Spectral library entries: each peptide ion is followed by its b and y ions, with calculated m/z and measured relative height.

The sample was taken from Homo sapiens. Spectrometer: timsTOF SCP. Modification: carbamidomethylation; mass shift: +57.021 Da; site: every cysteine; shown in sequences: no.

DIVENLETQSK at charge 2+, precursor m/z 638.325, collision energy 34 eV
mz:229.118 ab:100 "b2+"
mz:328.187 ab:70 "b3+"
mz:457.229 ab:41 "b4+"
mz:592.294 ab:40 "y5+"
mz:684.356 ab:40 "b6+"
mz:819.421 ab:55 "y7+"
mz:948.463 ab:23 "y8+"
mz:1047.532 ab:54 "y9+"

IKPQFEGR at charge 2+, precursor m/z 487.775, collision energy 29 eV
mz:361.183 ab:8 "y3+"
mz:508.251 ab:20 "y4+"
mz:636.310 ab:17 "y5+"
mz:733.363 ab:100 "y6+"
mz:861.458 ab:9 "y7+"

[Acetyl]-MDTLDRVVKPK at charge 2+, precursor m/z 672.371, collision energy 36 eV
mz:244.166 ab:65 "y2+"
mz:372.261 ab:60 "y3+"
mz:390.133 ab:100 "b3+"
mz:471.329 ab:55 "y4+"
mz:726.498 ab:33 "y6+"
mz:774.345 ab:40 "b6+"
mz:873.413 ab:30 "b7+"
mz:972.482 ab:21 "b8+"
mz:1100.577 ab:60 "b9+"

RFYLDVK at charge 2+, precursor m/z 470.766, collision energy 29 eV
mz:246.181 ab:23 "y2+"
mz:361.208 ab:13 "y3+"
mz:467.240 ab:24 "b3+"
mz:474.292 ab:26 "y4+"
mz:580.324 ab:37 "b4+"
mz:695.351 ab:100 "b5+"
mz:794.420 ab:25 "b6+"

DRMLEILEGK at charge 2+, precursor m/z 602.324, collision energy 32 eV
mz:272.135 ab:60 "b2+"
mz:333.177 ab:100 "y3+"
mz:446.261 ab:84 "y4+"
mz:516.260 ab:69 "b4+"
mz:559.345 ab:35 "y5+"
mz:645.302 ab:65 "b5+"
mz:758.387 ab:64 "b6+"
mz:871.471 ab:85 "b7+"
mz:1000.513 ab:51 "b8+"
mz:1057.535 ab:31 "b9+"

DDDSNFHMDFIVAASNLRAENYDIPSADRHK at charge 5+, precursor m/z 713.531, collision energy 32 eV
mz:346.088 ab:46 "b3+"
mz:405.714 ab:94 "y7++"
mz:433.120 ab:64 "b4+"
mz:440.273 ab:60 "y3+"
mz:462.257 ab:100 "y8++"
mz:519.770 ab:60 "y9++"
mz:626.337 ab:49 "y5+"
mz:658.323 ab:85 "y11++"
mz:669.259 ab:46 "b11++"
mz:713.369 ab:40 "y6+"
mz:810.422 ab:50 "y7+"
mz:831.290 ab:53 "b7+"
mz:836.414 ab:27 "y14++"
mz:1029.012 ab:55 "y18++"
mz:1077.358 ab:13 "b9+"
mz:1114.064 ab:48 "y20++"
mz:1224.426 ab:34 "b10+"

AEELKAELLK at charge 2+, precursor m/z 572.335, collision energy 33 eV
mz:330.130 ab:54 "b3+"
mz:373.281 ab:100 "y3+"
mz:443.214 ab:69 "b4+"
mz:502.324 ab:64 "y4+"
mz:571.309 ab:76 "b5+"
mz:573.361 ab:73 "y5+"
mz:642.346 ab:80 "b6+"
mz:701.456 ab:89 "y6+"
mz:771.388 ab:41 "b7+"
mz:814.540 ab:48 "y7+"
mz:884.472 ab:50 "b8+"
mz:943.582 ab:56 "y8+"
mz:997.556 ab:73 "b9+"

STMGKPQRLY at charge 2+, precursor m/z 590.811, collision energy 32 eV
mz:320.127 ab:13 "b3+"
mz:377.149 ab:10 "b4+"
mz:451.266 ab:18 "y3+"
mz:505.244 ab:13 "b5+"
mz:579.325 ab:9 "y4+"
mz:602.297 ab:18 "b6+"
mz:676.378 ab:100 "y5+"
mz:804.473 ab:19 "y6+"
mz:861.494 ab:19 "y7+"
mz:886.456 ab:13 "b8+"
mz:992.535 ab:7 "y8+"